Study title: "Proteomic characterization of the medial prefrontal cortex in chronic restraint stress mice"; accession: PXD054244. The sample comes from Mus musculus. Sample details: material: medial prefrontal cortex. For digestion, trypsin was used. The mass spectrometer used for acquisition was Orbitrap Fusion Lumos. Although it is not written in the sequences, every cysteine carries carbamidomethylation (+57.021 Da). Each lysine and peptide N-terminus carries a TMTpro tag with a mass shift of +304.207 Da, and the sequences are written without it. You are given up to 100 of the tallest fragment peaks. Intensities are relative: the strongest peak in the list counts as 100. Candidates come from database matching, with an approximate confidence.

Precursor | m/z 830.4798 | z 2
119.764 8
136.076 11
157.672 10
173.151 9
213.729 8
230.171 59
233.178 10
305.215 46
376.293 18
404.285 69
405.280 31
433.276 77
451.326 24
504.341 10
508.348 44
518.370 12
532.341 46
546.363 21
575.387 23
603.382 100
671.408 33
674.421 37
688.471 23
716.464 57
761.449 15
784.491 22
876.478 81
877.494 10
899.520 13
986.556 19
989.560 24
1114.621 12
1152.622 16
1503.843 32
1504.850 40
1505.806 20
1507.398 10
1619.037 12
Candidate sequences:
#1 QLQSDLYGK - 90%
Monoisotopic mass: 1658.9489 Da
Bonds covered: 8 of 8
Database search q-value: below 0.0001
Organism: Mus musculus
Order taken from the database: none
Peaks accounted for: 136.08 (imm(Y)) | 305.22 (cleaved tag) | 405.28 (a1) | 433.28 (b1) | 451.33 (y1) | 508.35 (y2) | 518.37 (a2) | 546.36 (b2) | 671.41 (y3) | 674.42 (b3) | 761.45 (b4) | 784.49 (y4) | 876.48 (b5) | 899.52 (y5) | 986.56 (y6) | 989.56 (b6) | 1114.62 (y7) | 1152.62 (b7)